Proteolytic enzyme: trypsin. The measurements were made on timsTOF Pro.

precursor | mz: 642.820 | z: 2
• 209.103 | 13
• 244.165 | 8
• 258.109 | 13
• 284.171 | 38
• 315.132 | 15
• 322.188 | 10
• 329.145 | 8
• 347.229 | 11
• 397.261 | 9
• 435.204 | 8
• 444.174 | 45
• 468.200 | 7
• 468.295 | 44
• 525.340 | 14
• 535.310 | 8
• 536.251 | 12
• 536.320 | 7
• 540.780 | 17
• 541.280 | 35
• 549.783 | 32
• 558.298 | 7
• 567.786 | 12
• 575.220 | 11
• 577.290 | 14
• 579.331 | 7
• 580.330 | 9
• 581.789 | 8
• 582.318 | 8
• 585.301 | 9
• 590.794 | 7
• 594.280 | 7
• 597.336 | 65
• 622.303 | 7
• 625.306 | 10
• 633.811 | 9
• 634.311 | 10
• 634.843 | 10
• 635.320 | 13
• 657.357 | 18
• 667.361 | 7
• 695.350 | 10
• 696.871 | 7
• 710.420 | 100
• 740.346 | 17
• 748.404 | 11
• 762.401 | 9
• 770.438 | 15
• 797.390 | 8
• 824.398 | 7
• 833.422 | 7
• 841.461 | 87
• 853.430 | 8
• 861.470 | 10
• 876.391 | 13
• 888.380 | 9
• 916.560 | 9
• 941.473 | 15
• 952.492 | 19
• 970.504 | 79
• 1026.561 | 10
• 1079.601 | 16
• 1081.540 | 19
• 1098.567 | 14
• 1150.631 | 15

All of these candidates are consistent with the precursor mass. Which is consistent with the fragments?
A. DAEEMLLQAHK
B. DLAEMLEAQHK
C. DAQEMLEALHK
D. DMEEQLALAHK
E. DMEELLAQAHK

Answer: C
For the b and y ions, the match counts are 4 for A, 2 for B, 14 for C, 3 for D and 2 for E.

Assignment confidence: confident, 99%
Fragment matches: 258.109 internal-QE; 284.171 y2; 315.132 b3; 322.188 internal-ALH; 329.145 internal-AQE; 397.261 y3; 444.174 b4; 468.295 y4; 540.780 y9-H2O(2+); 541.280 y9-NH3(2+); 549.783 y9(2+); 575.220 b5; 579.331 y5-H2O; 585.301 y10(2+); 597.336 y5; 633.811 prec-H2O(2+); 634.311 prec-NH3(2+); 710.420 y6; 841.461 y7; 888.380 b8; 952.492 y8-H2O; 970.504 y8; 1081.540 y9-NH3; 1098.567 y9